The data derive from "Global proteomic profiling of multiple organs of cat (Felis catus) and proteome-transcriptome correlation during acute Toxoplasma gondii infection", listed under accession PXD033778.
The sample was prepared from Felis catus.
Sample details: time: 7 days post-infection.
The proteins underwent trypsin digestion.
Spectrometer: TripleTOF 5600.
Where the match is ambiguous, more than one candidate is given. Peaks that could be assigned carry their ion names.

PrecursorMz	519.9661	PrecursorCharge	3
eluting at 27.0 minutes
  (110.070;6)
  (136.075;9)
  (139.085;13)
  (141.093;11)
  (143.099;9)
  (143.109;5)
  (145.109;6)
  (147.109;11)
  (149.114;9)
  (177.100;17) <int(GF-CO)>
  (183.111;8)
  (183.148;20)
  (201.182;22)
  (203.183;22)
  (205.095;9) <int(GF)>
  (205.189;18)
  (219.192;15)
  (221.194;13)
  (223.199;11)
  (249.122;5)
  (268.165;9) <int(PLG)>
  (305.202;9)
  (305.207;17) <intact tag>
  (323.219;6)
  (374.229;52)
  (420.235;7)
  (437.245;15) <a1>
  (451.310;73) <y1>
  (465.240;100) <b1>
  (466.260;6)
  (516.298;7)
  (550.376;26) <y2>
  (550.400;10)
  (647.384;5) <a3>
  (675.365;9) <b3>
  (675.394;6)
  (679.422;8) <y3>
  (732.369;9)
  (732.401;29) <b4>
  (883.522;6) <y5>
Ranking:
  [iTRAQ8plex]-C[Carbamidomethyl]PLGFEVK[iTRAQ8plex] [99%]
Modified residues: an iTRAQ 8-plex tag on the N-terminus, carbamidomethylation on C1 and an iTRAQ 8-plex tag on K8 | Molecular formula: C57[13C]14H116N16[15N]2O18S | Theoretical neutral mass: 1556.8846 Da | Mass error: -5.2 ppm | Intensity explained: 50% | Bonds covered: 6 of 7 | Order not shown by the fragments: P2-L3